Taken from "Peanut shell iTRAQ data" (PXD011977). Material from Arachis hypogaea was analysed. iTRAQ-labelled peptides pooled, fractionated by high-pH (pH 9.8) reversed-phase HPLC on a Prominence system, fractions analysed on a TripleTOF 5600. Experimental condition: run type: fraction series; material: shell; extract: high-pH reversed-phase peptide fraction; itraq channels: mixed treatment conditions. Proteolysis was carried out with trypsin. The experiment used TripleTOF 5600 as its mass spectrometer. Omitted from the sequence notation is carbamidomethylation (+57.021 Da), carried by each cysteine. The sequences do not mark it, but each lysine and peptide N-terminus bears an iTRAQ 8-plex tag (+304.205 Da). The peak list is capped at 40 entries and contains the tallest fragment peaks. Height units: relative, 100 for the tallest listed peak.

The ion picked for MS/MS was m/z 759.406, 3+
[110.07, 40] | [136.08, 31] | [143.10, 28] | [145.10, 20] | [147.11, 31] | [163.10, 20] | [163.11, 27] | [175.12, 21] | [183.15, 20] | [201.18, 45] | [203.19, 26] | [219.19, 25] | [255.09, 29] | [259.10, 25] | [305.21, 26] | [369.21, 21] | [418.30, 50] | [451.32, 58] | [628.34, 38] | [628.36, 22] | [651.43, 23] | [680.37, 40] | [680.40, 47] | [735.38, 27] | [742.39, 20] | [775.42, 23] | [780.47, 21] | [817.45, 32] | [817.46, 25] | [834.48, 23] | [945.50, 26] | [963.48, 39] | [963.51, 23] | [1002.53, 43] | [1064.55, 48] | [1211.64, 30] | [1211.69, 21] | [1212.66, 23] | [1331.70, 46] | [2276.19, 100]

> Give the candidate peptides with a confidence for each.
IFDHQGPLTSTFPIENR
Match confidence: almost certain

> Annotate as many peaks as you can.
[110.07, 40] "Imm-H" | [136.08, 31] "?" | [143.10, 28] "?" | [145.10, 20] "?" | [147.11, 31] "?" | [163.10, 20] "?" | [163.11, 27] "?" | [175.12, 21] "y1" | [183.15, 20] "?" | [201.18, 45] "?" | [203.19, 26] "?" | [219.19, 25] "?" | [255.09, 29] "?" | [259.10, 25] "?" | [305.21, 26] "whole tag" | [369.21, 21] "int. GPLT" | [418.30, 50] "b1" | [451.32, 58] "?" | [628.34, 38] "y5" | [628.36, 22] "?" | [651.43, 23] "?" | [680.37, 40] "?" | [680.40, 47] "b3" | [735.38, 27] "?" | [742.39, 20] "b11-H2O++" | [775.42, 23] "y6" | [780.47, 21] "?" | [817.45, 32] "b4" | [817.46, 25] "?" | [834.48, 23] "?" | [945.50, 26] "b5" | [963.48, 39] "y8" | [963.51, 23] "?" | [1002.53, 43] "b6" | [1064.55, 48] "y9" | [1211.64, 30] "?" | [1211.69, 21] "?" | [1212.66, 23] "b8" | [1331.70, 46] "y12" | [2276.19, 100] "parent"